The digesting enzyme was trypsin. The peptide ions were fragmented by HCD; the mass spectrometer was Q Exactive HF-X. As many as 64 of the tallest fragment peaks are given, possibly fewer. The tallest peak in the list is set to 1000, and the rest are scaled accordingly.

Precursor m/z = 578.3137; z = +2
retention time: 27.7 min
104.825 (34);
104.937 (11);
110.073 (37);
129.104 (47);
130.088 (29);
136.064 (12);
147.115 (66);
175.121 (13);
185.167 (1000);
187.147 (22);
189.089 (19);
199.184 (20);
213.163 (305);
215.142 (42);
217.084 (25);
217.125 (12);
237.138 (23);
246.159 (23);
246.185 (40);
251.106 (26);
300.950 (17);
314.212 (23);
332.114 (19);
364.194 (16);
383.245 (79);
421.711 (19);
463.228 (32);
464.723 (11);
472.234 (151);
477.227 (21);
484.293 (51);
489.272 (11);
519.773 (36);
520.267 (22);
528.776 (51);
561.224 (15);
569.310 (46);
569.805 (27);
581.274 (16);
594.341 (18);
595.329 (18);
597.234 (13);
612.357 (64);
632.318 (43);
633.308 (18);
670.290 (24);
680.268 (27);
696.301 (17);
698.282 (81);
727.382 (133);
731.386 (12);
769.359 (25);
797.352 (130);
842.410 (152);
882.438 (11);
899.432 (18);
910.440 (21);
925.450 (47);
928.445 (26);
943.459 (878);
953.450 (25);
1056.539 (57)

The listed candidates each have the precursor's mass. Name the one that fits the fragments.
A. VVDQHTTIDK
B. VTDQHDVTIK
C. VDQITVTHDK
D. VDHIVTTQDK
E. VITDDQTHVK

Answer: E (VITDDQTHVK). Count the b and y ions that match: 3 for A, 5 for B, 3 for C, 3 for D and 16 for E.

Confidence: 99%
What each peak is:
| m/z | ion |
|---|---|
| 185.167 | a2 |
| 943.459 | y8 |
| 213.163 | b2 |
| 842.410 | y7 |
| 472.234 | y8(2+) |
| 727.382 | y6 |
| 383.245 | y3 |
| 147.115 | y1 |
| 612.357 | y5 |
| 1056.539 | y9 |
| 484.293 | y4 |
| 528.776 | y9(2+) |
| 925.450 | y8-18 |
| 129.104 | y1-18 |
| 569.310 | precursor-18(2+) |
| 215.142 | internal IT |
| 246.185 | y2 |
| 110.073 | Imm-H |
| 519.773 | y9-18(2+) |
| 463.228 | y8-18(2+) |
| 130.088 | y1-17 |
| 217.084 | internal TD |
| 314.212 | b3 |
| 237.138 | internal HV |
| 187.147 | internal IT-28 |
| 520.267 | y9-17(2+) |
| 910.440 | b8 |
| 332.114 | internal TDD |
| 421.711 | y7(2+) |
| 189.089 | internal TD-28 |
| 595.329 | y5-17 |
| 594.341 | y5-18 |
| 364.194 | y6(2+) |
| 882.438 | a8 |